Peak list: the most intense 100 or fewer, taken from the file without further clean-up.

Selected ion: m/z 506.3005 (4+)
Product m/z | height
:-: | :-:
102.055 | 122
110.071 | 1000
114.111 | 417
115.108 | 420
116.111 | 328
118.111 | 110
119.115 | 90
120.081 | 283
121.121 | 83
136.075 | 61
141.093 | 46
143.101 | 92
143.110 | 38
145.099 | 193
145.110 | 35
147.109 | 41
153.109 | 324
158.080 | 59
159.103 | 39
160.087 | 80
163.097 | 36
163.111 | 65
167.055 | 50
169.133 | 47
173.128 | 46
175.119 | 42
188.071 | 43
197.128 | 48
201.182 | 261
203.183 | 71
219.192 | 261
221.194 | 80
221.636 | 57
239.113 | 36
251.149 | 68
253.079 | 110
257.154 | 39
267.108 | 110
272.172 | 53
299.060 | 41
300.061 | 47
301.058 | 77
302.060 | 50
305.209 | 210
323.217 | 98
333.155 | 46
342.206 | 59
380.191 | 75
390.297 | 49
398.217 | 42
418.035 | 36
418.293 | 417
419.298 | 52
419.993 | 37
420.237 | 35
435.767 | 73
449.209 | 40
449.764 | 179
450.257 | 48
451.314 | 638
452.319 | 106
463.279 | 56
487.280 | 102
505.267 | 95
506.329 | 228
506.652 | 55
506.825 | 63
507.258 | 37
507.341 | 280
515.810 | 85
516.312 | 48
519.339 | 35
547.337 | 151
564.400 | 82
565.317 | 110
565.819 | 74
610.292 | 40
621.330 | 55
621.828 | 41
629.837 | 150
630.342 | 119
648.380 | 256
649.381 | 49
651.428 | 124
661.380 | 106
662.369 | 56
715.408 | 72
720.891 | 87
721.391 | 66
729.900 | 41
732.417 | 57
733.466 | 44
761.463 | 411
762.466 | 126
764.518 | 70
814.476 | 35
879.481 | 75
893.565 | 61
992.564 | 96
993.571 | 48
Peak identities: 451.314 y_1, 564.400 y_2, 651.428 y_3, 764.518 y_4, 893.565 y_5, 515.810 y_6(2+), 418.293 b_1, 547.337 b_2, 661.380 b_3, 732.417 b_4, 879.481 b_5, 992.564 b_6, 565.317 b_7(2+), 629.837 b_8(2+), 729.900 b_10(2+), 621.330 b_8-17(2+), 720.891 b_10-18(2+), 390.297 a_1, 519.339 a_2, 333.155 int. NAF, 380.191 int. IHE, 398.217 int. FIH, 102.055 imm E, 110.071 imm H, 305.209 tag ion, 114.111 reporter ion, 115.108 reporter ion, 116.111 reporter ion, 118.111 reporter ion, 119.115 reporter ion, 121.121 reporter ion, 419.298 b_1 M+1, 452.319 y_1 M+1, 516.312 y_6(2+) M+1, 565.819 b_7(2+) M+1, 621.828 b_8-17(2+) M+1, 630.342 b_8(2+) M+1, 721.391 b_10-18(2+) M+1, 993.571 b_6 M+1
Shortlist:
- [+304.2054]-LENAFIHEISIK[+304.2054] (confident)
Mods: an iTRAQ 8-plex tag on the N-terminus and an iTRAQ 8-plex tag on K12 | Calculated mass: 2021.1771 Da | Precursor error: -2.1 ppm | Intensity explained: 51% | Cleavages seen: 11 of 11 | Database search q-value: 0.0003 | Measured neutral mass: 2021.173 Da | Order taken from the database: none

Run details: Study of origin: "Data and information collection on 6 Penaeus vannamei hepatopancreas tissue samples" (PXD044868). Organism: Penaeus vannamei. Sample details: material: hepatopancreas; treatment: white spot syndrome virus infection; time: 12 h post infection. Proteins were digested with trypsin. Measured on Q Exactive HF.